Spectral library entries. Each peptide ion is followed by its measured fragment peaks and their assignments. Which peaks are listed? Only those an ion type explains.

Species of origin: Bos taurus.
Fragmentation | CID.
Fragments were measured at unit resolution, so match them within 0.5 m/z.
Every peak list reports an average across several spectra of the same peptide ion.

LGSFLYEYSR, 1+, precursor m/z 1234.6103
425.4 180 y_3
717.4 40 y_5
830.5 55 y_6
955.5 47 b_8-H2O
977.5 73 y_7
1064.5 109 y_8
1121.6 36 y_9
1216.6 999 precursor-H2O
Conf.: 99%

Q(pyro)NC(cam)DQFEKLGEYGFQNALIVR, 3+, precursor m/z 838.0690
274.2 73 y_2
387.4 235 y_3
388.3 26 y_3 iso1
480.9 28 y_8++
500.4 117 y_4
571.5 38 y_5
591.0 51 y_10++
602.3 30 b_10++
666.8 56 b_11++
685.5 94 y_6
776.5 92 b_6
813.6 85 y_7
814.5 34 y_7 iso1
850.3 34 b_14++
914.4 32 b_15++
960.5 41 y_8
971.7 58 b_16++
1017.7 103 y_9
1033.5 25 b_8
1034.4 16 b_8 iso1
1063.5 749 b_18++
1120.5 492 b_19++
1146.4 89 b_9
1147.3 36 b_9 iso1
1169.5 999 b_20++
1180.6 34 y_10
1181.7 18 y_10 iso1
1332.4 106 b_11
1333.5 53 b_11 iso1
1552.7 26 b_13
Conf.: 99%